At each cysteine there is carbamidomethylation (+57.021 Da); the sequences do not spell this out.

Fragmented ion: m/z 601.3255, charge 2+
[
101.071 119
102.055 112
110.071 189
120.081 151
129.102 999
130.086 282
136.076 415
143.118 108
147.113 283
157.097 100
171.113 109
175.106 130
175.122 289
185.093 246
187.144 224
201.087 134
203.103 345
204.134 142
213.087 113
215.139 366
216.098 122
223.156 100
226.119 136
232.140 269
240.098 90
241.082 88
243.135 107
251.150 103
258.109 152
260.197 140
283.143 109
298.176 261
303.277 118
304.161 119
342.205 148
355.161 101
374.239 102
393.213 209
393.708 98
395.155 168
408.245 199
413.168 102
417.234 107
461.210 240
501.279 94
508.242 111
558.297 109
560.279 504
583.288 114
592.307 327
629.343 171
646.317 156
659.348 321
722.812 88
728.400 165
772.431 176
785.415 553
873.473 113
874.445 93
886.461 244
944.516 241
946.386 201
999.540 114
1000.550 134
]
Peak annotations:
imm(Q): 101.071
imm(E): 102.055
y1-H2O: 129.102
y1-NH3: 130.086
y1: 147.113
a2: 175.106
b2-H2O: 185.093
b2: 203.103
y2: 204.134
b3-H2O: 298.176
int(PQE): 355.161
y7 2+: 393.213
b4: 417.234
y7: 785.415
y8: 886.461
y9: 999.540
y9 isotope: 1000.550
Rank 1: TTITPQEINGK (99%)
Molecular formula: C51H88N14O19; Calculated monoisotopic mass: 1200.6350 Da; Explained intensity: 36%; Backbone bonds with an ion: 5 of 10; Protein: Alpha-actinin-1 (ACTN1, P12814); Neutral mass: 1200.636 Da; Order not shown by the fragments: P5-N9

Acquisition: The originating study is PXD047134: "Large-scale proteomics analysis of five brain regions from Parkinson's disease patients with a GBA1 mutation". The sample was sourced from Homo sapiens. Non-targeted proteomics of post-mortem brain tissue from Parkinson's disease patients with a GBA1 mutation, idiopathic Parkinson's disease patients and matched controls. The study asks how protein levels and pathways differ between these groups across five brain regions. Conditions of this sample: material: brain tissue; clinical group: idiopathic Parkinson's disease. The digesting enzyme was trypsin. Mass spectrometer: Q Exactive HF. Fragmentation method: HCD.